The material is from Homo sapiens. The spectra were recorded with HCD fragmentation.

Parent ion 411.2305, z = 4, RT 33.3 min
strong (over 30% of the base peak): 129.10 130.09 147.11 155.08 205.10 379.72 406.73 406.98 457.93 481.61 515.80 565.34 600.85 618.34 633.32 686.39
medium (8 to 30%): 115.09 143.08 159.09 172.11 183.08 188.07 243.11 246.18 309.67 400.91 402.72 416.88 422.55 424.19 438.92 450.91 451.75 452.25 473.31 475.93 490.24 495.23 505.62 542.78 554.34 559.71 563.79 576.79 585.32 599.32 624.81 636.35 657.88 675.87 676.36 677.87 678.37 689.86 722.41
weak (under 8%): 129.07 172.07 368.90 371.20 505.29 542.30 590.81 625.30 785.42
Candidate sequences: {"QAAGNAVKRASDNLVK": "firm, 99%"}
Modified residues: none
Calculated monoisotopic mass: 1640.8958 Da
Error: -1.8 ppm
Matched intensity: 60%
Source protein: Talin-1 (TLN1, Q9Y490)
Species: Homo sapiens
Peak annotations:
115.09,int. AA-CO
129.07,int. AG
129.10,y1-H2O
130.09,y1-NH3
143.08,int. AA
147.11,y1
172.07,int. GN
172.11,a2
183.08,b2-NH3
243.11,int. AGN
246.18,y2
400.91,y11+++
406.73,parent-H2O++++
406.98,parent-NH3++++
424.19,b5-H2O
438.92,y12+++
451.75,y8++
457.93,y13+++
473.31,y4
481.61,y14+++
495.23,b6-H2O
515.80,y9++
565.34,y10++
576.79,b12-NH3++
600.85,y11++
633.32,b13-H2O++
657.88,y12++
677.87,y13-NH3++
678.37,y13-NH3++ 13C
686.39,y13++
689.86,b14-H2O++